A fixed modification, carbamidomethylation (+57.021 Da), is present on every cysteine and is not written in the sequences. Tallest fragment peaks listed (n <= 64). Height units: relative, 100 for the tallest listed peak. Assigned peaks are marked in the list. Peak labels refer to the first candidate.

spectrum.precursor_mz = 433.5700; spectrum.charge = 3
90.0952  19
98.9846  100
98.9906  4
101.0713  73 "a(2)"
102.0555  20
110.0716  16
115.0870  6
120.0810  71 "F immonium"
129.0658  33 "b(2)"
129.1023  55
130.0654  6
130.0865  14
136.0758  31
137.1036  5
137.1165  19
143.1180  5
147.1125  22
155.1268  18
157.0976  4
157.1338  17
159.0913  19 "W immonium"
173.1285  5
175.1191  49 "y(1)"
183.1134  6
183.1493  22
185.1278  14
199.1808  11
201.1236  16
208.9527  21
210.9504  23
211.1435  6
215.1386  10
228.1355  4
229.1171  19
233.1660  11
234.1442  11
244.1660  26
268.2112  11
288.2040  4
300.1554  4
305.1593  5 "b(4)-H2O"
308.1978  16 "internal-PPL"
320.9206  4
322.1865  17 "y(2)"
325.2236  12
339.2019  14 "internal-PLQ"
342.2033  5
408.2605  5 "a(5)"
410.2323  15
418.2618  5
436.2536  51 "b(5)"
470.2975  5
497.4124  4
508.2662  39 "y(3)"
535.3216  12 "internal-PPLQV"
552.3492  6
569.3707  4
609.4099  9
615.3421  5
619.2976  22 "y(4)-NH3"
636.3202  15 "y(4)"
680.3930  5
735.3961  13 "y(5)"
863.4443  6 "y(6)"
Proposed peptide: GAPPLQVQWFR
Conf.: secure
Molecular formula: C62H91N17O14
Calculated monoisotopic mass: 1297.6931 Da
Organism: Homo sapiens
Precursor neutral mass: 1297.688 Da

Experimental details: The sample originates from Homo sapiens. The sample: material: eutopic endometrial stromal cells; method: SILAC spike-in standard, Q Exactive LC-MS/MS. The protease used was trypsin. The data were collected using HCD fragmentation.